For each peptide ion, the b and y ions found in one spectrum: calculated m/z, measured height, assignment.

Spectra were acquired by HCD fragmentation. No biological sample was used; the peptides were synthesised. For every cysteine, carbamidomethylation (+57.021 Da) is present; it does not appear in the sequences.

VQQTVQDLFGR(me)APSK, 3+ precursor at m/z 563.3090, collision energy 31
147.113 [5] "y1"
228.134 [63] "b2"
315.190 [3] "y6(2+)"
331.198 [21] "y3"
356.193 [10] "b3"
388.724 [11] "y7(2+)"
402.235 [4] "y4"
445.266 [16] "y8(2+)"
502.780 [12] "y9(2+)"
566.809 [51] "y10(2+)"
616.343 [29] "y11(2+)"
629.373 [28] "y6"
666.867 [63] "y12(2+)"
730.896 [100] "y13(2+)"
776.441 [48] "y7"
794.926 [10] "y14(2+)"
889.525 [22] "y8"
1004.552 [29] "y9"
1132.611 [28] "y10"
1231.679 [9] "y11"

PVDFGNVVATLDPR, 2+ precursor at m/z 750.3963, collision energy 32
175.119 [4] "y1"
197.128 [7] "b2"
272.172 [100] "y2"
312.155 [15] "b3"
459.224 [3] "b4"
516.245 [2] "b5"
601.330 [3] "y5"
630.288 [5] "b6"
672.367 [8] "y6"
729.357 [8] "b7"
771.436 [14] "y7"
828.425 [4] "b8"
870.504 [4] "y8"
899.462 [2] "b9"
984.547 [3] "y9"
1041.569 [8] "y10"
1188.637 [4] "y11"
1228.621 [4] "b12"
1303.664 [10] "y12"
1402.733 [1] "y13"

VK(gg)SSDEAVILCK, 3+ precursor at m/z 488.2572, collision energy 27
147.113 [6] "y1"
267.159 [9] "y4(2+)"
307.143 [34] "y2"
316.156 [3] "b5(2+)"
316.694 [9] "y5(2+)"
342.214 [4] "b2"
380.677 [9] "b6(2+)"
416.196 [6] "b7(2+)"
420.228 [59] "y3"
429.246 [1] "b3"
465.730 [2] "b8(2+)"
516.278 [2] "b4"
522.272 [1] "b9(2+)"
533.312 [100] "y4"
561.279 [8] "y10(2+)"
631.305 [19] "b5"
632.380 [40] "y5"
703.417 [14] "y6"
760.347 [41] "b6"
831.384 [63] "b7"
930.453 [15] "b8"

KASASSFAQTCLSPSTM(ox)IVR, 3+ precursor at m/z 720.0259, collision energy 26
175.119 [5] "y1"
200.139 [3] "b2"
387.271 [3] "y3"
410.223 [38] "y7(2+)"
439.722 [5] "b9(2+)"
453.739 [14] "y8(2+)"
490.246 [10] "b10(2+)"
570.261 [10] "b11(2+)"
590.297 [10] "y10(2+)"
640.820 [6] "y11(2+)"
670.319 [17] "b13(2+)"
679.341 [12] "b7"
722.387 [11] "y6"
762.362 [5] "b15(2+)"
819.439 [100] "y7"
878.437 [18] "b9"
906.471 [61] "y8"
979.484 [15] "b10"
1019.555 [18] "y9"
1139.515 [10] "b11"
1179.586 [7] "y10"
1252.599 [6] "b12"
1339.631 [6] "b13"

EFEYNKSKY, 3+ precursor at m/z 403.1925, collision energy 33
182.081 [100] "y1"
263.155 [3] "y4(2+)"
277.118 [14] "b2"
310.176 [25] "y2"
320.177 [19] "y5(2+)"
397.208 [47] "y3"
401.708 [36] "y6(2+)"
466.230 [14] "y7(2+)"
525.303 [36] "y4"
639.346 [53] "y5"
802.409 [11] "y6"
931.452 [3] "y7"

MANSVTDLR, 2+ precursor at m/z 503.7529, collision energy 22
175.119 [3] "y1"
203.085 [42] "b2"
288.203 [28] "y2"
317.128 [15] "b3"
402.714 [14] "y7(2+)"
404.160 [10] "b4"
438.233 [4] "y8(2+)"
504.278 [100] "y4"
603.346 [25] "y5"
690.378 [29] "y6"
719.303 [5] "b7"
804.421 [65] "y7"
875.458 [22] "y8"

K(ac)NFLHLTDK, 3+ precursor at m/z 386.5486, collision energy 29
147.113 [78] "y1"
262.140 [44] "y2"
285.156 [55] "b2"
307.169 [71] "y5(2+)"
341.687 [25] "b5(2+)"
363.187 [82] "y3"
363.711 [25] "y6(2+)"
432.224 [73] "b3"
437.245 [36] "y7(2+)"
448.753 [6] "b7(2+)"
476.271 [86] "y4"
494.267 [48] "y8(2+)"
506.267 [7] "b8(2+)"
545.308 [15] "b4"
613.330 [100] "y5"
682.367 [20] "b5"
726.414 [69] "y6"

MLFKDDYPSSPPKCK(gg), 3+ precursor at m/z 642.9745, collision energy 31
245.132 [20] "b2"
261.156 [6] "y1"
323.671 [3] "y4(2+)"
372.197 [54] "y5(2+)"
375.678 [1] "b6(2+)"
392.200 [3] "b3"
415.713 [3] "y6(2+)"
421.186 [12] "y2"
457.210 [1] "b7(2+)"
505.736 [3] "b8(2+)"
507.755 [8] "y8(2+)"
549.281 [9] "y3"
635.322 [5] "b5"
641.295 [6] "b11(2+)"
646.334 [56] "y4"
743.387 [100] "y5"
750.349 [15] "b6"
768.362 [4] "y12(2+)"
830.419 [22] "y6"
833.884 [2] "b14(2+)"
841.896 [5] "y13(2+)"
898.438 [2] "y14(2+)"
913.412 [46] "b7"
917.451 [15] "y7"
1014.504 [9] "y8"
1097.497 [3] "b9"
1184.529 [6] "b10"

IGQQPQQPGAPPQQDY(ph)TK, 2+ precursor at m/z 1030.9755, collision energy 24
299.171 [4] "b3"
427.230 [20] "b4"
491.190 [2] "y3"
606.217 [4] "y4"
652.341 [9] "b6"
734.276 [1] "y5"
780.400 [44] "b7"
817.864 [31] "y14(2+)"
881.893 [9] "y15(2+)"
934.474 [3] "b9"
945.923 [3] "y16(2+)"
959.387 [3] "y7"
974.433 [4] "y17(2+)"
1005.511 [67] "b10"
1056.440 [100] "y8"
1102.564 [1] "b11"
1127.477 [3] "y9"
1184.498 [3] "y10"
1281.551 [68] "y11"
1327.675 [1] "b13"
1570.761 [1] "b15"
1634.721 [17] "y14"

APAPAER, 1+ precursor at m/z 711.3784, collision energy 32
169.097 [27] "b2"
175.119 [100] "y1"
240.134 [20] "b3"
337.187 [19] "b4"
472.251 [51] "y4"
537.267 [19] "b6"
543.289 [30] "y5"